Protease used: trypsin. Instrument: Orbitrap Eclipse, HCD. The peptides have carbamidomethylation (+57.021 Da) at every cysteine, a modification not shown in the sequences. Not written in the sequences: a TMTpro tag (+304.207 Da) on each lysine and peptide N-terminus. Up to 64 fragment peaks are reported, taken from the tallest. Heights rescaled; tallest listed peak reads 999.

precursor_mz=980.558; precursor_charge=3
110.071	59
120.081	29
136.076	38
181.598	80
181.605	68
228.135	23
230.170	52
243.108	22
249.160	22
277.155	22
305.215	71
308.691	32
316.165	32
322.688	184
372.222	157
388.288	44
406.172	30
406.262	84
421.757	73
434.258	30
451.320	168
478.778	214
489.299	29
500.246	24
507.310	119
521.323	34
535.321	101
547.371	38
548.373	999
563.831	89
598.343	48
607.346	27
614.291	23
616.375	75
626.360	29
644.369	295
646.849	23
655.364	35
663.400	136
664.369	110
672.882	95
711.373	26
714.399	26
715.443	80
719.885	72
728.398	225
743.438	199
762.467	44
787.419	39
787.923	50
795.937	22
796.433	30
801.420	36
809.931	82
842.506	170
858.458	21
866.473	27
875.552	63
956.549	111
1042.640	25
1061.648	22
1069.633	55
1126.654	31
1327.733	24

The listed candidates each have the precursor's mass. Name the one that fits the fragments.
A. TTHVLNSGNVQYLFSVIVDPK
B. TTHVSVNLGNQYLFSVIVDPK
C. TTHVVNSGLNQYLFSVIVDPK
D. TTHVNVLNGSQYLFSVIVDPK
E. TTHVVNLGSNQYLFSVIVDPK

E fits best. Match counts for b and y ions: 17 for A, 18 for B, 22 for C, 21 for D and 26 for E.

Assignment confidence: 99%
Peak assignments: 548.37 y2; 644.37 b3; 728.40 b11++; 478.78 b6++; 743.44 b4; 322.69 b3++; 842.51 b5; 451.32 y1; 372.22 b4++; 663.40 y3; 507.31 b2; 956.55 b6; 664.37 b10++; 535.32 b7++; 563.83 b8++; 406.26 b1; 809.93 b12++; 715.44 a4; 616.38 a3; 421.76 b5++; 719.89 b11-NH3++; 305.22 cleaved tag; 875.55 y5; 110.07 Imm-H; 1069.63 b7; 598.34 b9-H2O++; 762.47 y4; 136.08 Imm-Y; 801.42 b12-NH3++; 655.36 b10-H2O++; 1126.65 b8; 406.17 NQY internal; 120.08 Imm-F; 626.36 b3-H2O; 489.30 b2-H2O; 607.35 b9++; 866.47 b13++; 1327.73 b10; 228.14 NL internal; 243.11 NQ internal; 249.16 YL-CO internal; 1061.65 y7; 277.16 YL internal